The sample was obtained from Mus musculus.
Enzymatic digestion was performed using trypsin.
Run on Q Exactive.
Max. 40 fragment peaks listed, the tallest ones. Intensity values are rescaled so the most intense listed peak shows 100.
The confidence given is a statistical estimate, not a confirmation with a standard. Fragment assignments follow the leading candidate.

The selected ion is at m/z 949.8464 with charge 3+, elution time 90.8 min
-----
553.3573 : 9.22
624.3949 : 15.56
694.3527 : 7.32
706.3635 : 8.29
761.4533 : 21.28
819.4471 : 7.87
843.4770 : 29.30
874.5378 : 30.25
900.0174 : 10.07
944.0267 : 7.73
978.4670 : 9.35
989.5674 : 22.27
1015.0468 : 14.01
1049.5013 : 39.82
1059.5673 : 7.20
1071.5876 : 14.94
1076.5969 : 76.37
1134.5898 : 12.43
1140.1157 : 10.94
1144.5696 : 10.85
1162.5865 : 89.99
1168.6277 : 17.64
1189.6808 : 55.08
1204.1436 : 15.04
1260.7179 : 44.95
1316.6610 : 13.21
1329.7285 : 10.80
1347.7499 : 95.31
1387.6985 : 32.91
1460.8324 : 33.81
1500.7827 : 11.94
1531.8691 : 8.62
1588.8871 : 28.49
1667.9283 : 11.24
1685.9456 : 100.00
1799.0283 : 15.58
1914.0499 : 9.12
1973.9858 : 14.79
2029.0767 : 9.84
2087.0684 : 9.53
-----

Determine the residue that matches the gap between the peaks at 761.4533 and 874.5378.
A gap of 113.0845 fits leucine or isoleucine (L/I), residue mass 113.0841.

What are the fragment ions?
{"y(4)": 553.36, "y(5)": 624.39, "y(6)": 761.45, "y(7)": 874.54, "y(8)": 989.57, "y(9)": 1076.60, "y(10)": 1189.68, "y(11)": 1260.72, "y(12)": 1347.75, "y(13)": 1460.83, "y(14)": 1531.87, "y(15)": 1588.89, "y(16)": 1685.95, "y(16)(2+)": 843.48, "y(17)": 1799.03, "y(17)(2+)": 900.02, "y(18)": 1914.05, "y(19)": 2029.08, "y(19)(2+)": 1015.05, "y(20)(2+)": 1071.59, "y(21)(2+)": 1140.12, "y(22)(2+)": 1168.63, "y(23)(2+)": 1204.14, "b(8)": 706.36, "b(9)": 819.45, "b(11)": 1049.50, "b(12)": 1162.59, "b(14)": 1316.66, "b(15)": 1387.70, "b(15)(2+)": 694.35, "b(16)": 1500.78, "b(21)": 1973.99, "b(22)": 2087.07, "y(9)-NH3": 1059.57, "y(12)-H2O": 1329.73, "y(16)-H2O": 1667.93, "b(12)-H2O": 1144.57, "a(12)": 1134.59}

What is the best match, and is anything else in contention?
ALANAAGHLDDLPGALSALSDLHAHKLR (99%)

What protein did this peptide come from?
Alpha globin 1 (Hba-a1, Q91VB8), residues 66 to 93; the same sequence is also encoded elsewhere (other genes: 5).

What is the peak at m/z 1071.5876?
The ion y(20)(2+) gives the peak at m/z 1071.5876; it corresponds to the last 20 residues (LDDLPGALSALSDLHAHKLR), charge 2+.

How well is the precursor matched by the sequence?
Referenced to the computed m/z of 949.8457, the error is +0.8 ppm.